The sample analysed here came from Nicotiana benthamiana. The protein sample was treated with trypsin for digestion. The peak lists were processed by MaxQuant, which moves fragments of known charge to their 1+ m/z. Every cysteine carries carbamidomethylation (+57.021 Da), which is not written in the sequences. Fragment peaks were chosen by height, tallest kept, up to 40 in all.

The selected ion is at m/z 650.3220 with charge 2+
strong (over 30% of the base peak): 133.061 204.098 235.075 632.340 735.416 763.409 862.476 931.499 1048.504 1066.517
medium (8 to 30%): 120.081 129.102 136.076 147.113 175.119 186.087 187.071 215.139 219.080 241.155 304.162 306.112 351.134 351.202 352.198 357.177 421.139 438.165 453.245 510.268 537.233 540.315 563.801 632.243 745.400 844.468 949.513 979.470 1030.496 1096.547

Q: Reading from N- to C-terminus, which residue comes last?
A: N, asparagine.

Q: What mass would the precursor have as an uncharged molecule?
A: 1298.629 Da, the result of (m/z minus 1.00728) times 2.

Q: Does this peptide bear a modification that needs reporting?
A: Yes, the peptide is modified: oxidation on M11.

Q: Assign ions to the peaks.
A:
y1: 133.061
y2: 204.098
y3: 351.134
y4: 438.165
y5: 537.233
b2: 215.139
b3: 352.198
b4: 453.245
b5: 510.268
b6^2: 304.162
b8: 763.409
b9: 862.476
b10: 949.513
b11: 1096.547
y2-H2O: 186.087
y2-NH3: 187.071
y4-NH3: 421.139
b8-H2O: 745.400
b9-H2O: 844.468
b10-H2O: 931.499
a8: 735.416
int. M(+15.99)A: 219.080
int. SM(+15.99): 235.075
int. SM(+15.99)A: 306.112

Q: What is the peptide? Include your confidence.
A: LTHTGPGVVSM(+15.99)AN, confident, 99%

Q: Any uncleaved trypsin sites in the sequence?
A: Count: 0.

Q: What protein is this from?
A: Peptidyl-prolyl cis-trans isomerase (LOC104239696, A0A1U7XKX3, Nicotiana sylvestris), residues 170 to 182; number of other genes with the same peptide: 4.

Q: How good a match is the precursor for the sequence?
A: The mass error is +0.4 ppm, as the calculated m/z is 650.3217.